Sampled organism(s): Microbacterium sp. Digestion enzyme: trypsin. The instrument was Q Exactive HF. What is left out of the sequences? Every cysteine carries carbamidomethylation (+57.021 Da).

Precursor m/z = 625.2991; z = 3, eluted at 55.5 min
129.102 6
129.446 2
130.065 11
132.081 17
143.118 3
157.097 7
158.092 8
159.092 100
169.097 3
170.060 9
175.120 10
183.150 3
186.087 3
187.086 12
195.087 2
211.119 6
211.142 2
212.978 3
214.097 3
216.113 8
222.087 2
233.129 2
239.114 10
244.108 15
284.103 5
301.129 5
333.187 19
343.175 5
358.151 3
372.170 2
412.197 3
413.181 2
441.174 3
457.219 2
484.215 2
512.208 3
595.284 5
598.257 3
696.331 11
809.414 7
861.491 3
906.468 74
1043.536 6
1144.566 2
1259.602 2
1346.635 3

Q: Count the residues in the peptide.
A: Its length is 17 residues.

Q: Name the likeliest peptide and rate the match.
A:
* VGWNASDTHPLTFDSAR - 0.99

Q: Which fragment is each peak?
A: {"129.102": "a2", "157.097": "b2", "158.092": "y1-NH3", "159.092": "imm W", "175.120": "y1", "183.150": "internal-PL-CO", "186.087": "internal-NA", "211.119": "internal-TH-CO", "211.142": "internal-PL", "216.113": "internal-GW-CO", "239.114": "internal-TH", "244.108": "internal-GW", "301.129": "internal-WN", "333.187": "y3", "343.175": "b3", "358.151": "internal-GWN", "372.170": "internal-WNA", "441.174": "internal-SDTH", "457.219": "b4", "595.284": "y5", "598.257": "b6-NH3", "696.331": "y6", "809.414": "y7", "906.468": "y8", "1043.536": "y9", "1144.566": "y10", "1259.602": "y11", "1346.635": "y12"}

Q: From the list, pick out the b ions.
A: b2, b3 and b4.

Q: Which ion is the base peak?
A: You are looking at imm W at m/z 159.092, which corresponds to the immonium ion of tryptophan.

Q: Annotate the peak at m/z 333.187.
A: The peak at m/z 333.187 belongs to y3, i.e. the last 3 residues (SAR), charge 1+.

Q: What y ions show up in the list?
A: y1, y3, y5, y6, y7, y8, y9, y10, y11 and y12.